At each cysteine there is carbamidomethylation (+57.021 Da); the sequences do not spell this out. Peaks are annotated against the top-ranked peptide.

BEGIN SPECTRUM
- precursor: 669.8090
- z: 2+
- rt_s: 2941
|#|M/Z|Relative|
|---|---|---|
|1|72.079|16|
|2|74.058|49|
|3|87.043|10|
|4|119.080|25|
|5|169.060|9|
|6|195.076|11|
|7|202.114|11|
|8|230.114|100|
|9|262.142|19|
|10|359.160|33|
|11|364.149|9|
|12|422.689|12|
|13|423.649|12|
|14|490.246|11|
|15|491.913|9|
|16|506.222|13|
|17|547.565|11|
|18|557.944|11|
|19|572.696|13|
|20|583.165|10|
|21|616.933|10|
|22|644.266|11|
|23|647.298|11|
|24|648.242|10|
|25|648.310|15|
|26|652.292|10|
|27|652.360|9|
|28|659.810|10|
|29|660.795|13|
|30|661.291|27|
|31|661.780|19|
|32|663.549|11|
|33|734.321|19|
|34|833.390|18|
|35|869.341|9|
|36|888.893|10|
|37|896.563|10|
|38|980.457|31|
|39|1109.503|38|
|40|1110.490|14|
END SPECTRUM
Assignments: 230.114 is b2, 1109.503 is y9, 359.160 is b3, 980.457 is y8, 661.291 is precursor-NH3++, 734.321 is y6, 262.142 is y2, 833.390 is y7, 72.079 is imm V, 660.795 is precursor-H2O++, 506.222 is b4, 490.246 is y4
Possible sequences:
* TQEFVDELDDK [almost certain, 99%]
Mods: none
Elemental formula: C57H87N13O24
Calculated monoisotopic mass: 1337.5987 Da
Error: +3.6 ppm
Bonds covered: 6 of 10
Protein: Transcriptional regulator (HFX_1141, I3R3P7)
Observed mass: 1337.603 Da

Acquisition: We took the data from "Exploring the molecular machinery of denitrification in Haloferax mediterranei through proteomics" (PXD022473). The sample was sourced from Haloferax mediterranei ATCC 33500. Recorded for this sample: strain: R-4 (ATCC 33500); material: membrane fraction (detergent micelles); genotype: wild type; treatment: anaerobic with 50 mM nitrate (denitrifying); time: 6 days anaerobic incubation; medium: 20% salt water with 0.5% yeast extract; extract: Triton X-100 solubilised membrane proteins; method: reversed-phase peptide LC, positive ESI QTOF, Auto MS/MS. Proteolytic enzyme: trypsin. The method of fragmentation was CID.